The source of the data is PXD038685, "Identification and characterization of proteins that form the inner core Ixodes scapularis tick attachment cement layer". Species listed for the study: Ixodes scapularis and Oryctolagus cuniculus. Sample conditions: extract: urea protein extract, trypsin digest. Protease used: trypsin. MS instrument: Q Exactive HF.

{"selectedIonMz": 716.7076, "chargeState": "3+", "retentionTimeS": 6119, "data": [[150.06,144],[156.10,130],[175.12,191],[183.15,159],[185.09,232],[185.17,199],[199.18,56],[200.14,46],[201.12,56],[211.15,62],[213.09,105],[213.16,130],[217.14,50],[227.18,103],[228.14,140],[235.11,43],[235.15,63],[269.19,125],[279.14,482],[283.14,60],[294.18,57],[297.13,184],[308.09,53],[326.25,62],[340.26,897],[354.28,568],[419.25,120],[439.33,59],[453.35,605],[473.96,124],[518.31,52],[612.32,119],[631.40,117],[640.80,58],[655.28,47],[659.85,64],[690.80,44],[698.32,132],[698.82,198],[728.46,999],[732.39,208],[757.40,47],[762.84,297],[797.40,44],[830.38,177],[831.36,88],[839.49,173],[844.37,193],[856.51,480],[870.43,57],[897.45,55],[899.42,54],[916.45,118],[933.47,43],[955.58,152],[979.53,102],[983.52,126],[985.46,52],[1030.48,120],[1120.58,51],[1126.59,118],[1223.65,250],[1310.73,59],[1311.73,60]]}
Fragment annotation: 175.12 -> y1 +R, 419.25 -> y3 +MI, 518.31 -> y4 +V, 631.40 -> y5 +L, 728.46 -> y6 +P, 856.51 -> y7 +Q, 955.58 -> y8 +V, 213.16 -> b2 +VI, 1030.48 -> b9, 839.49 -> y7-NH3, 185.17 -> a2
ID: VIC(cam)DNSNLNYVQPLVMIR
Probability correct: 99%
Modifications: carbamidomethylation on C3
Formula: C93H154N26O28S2
Error: +6.6 ppm
Bonds covered: 9 of 17
Protein match: Peroxinectin, putative (IscW_ISCW007552, B7PUM7)
Protein positions: 765-782
Taxon: Ixodes scapularis
Precursor neutral mass: 2147.101 Da